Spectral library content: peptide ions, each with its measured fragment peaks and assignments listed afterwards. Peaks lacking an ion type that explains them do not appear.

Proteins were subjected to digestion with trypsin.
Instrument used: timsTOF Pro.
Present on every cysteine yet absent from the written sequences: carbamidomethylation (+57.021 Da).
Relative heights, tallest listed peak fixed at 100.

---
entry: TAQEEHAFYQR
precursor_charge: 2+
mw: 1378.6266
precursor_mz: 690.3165
peakList:
  412.1819: 2  # b4-H2O
  430.1885: 5  # b4
  595.7651: 28  # y9-NH3^2+
  604.2769: 3  # y9^2+
  613.3082: 6  # y4
  681.3156: 3  # p-H2O^2+
  681.7993: 3  # p-NH3^2+
  684.3361: 15  # y5
  821.4003: 17  # y6
  950.4540: 4  # y7
  1079.5004: 6  # y8
  1278.5844: 12  # y10
  1379.6256: 100  # p
Chance of being right: 99%